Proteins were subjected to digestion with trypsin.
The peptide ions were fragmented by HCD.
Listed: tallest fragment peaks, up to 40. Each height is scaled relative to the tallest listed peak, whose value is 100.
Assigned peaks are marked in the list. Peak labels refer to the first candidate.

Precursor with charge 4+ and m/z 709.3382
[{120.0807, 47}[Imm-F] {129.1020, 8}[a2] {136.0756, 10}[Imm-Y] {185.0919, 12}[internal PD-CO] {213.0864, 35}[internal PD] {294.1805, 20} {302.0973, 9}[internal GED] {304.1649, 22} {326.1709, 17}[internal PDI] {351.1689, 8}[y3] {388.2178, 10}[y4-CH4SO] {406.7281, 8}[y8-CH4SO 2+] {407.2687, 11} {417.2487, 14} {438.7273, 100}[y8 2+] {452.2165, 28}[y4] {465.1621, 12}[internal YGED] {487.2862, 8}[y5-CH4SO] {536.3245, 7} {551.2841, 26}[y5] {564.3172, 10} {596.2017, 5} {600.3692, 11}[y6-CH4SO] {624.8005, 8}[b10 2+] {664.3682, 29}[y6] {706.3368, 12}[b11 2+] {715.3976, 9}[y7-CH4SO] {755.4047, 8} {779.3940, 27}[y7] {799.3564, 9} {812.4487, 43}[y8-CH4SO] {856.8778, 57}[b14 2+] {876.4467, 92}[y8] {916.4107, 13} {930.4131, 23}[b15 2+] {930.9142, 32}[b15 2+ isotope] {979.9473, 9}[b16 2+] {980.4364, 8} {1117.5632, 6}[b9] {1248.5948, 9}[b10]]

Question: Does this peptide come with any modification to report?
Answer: Yes. The peptide carries the following: oxidation on M22.

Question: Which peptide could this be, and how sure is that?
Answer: VGKHFWSFQMYGEDFVPDIVTM(+15.99)GK (high)

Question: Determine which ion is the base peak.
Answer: The peak at m/z 438.7273 is the ion y8 2+, which here means the last 8 residues (PDIVTMGK), charge 2+.

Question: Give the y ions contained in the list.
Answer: y3, y4, y5, y6, y7 and y8.